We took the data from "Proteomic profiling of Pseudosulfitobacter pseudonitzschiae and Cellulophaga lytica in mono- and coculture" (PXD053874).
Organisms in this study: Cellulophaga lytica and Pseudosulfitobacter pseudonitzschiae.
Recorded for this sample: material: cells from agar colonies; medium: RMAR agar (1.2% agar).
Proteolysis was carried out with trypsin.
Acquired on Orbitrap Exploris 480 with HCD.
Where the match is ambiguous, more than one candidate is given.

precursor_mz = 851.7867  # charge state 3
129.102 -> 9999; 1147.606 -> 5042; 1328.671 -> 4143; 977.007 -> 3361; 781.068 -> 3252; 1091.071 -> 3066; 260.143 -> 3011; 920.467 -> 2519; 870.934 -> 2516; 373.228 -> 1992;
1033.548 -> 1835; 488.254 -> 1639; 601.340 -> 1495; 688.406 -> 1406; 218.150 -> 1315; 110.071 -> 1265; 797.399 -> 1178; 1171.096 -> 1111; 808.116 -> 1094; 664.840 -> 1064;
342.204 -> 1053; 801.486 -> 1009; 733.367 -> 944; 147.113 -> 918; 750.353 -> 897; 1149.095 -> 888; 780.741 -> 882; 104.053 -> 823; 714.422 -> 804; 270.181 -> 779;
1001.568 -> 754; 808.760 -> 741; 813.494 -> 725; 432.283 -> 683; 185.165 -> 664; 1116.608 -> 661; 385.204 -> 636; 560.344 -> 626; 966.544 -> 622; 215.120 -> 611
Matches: {"MKLDILVFGAHPDDAELGAGATIAK": "99%"}
PTMs: none; Elemental formula: C114H185N29O35S; Monoisotopic mass: 2552.3309 Da; Precursor error: +2.9 ppm; Intensity explained: 81%; Bonds covered: 16 of 24; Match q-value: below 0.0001; Source protein: LmbE family protein (Celly_3144, F0RE06); Residues: 1-25; Taxon: Cellulophaga lytica; Order not shown by the fragments: M1-K2, G9-A10, P12-D14, A15-E16, G18-A19, G20-A21, T22-I23
Annotation: 104.053 = immonium M, 110.071 = immonium H, 129.102 = y1-H2O, 147.113 = y1, 218.150 = y2, 260.143 = b2, 342.204 = internal-LDI, 373.228 = b3, 432.283 = y4, 488.254 = b4, 560.344 = y6, 601.340 = b5, 664.840 = y14++, 688.406 = y8, 714.422 = b6, 733.367 = y15++, 797.399 = y17++, 801.486 = y9, 813.494 = b7, 870.934 = y18++, 920.467 = y19++, 977.007 = y20++, 1001.568 = y11, 1033.548 = y21++, 1091.071 = y22++, 1147.606 = y23++, 1328.671 = y14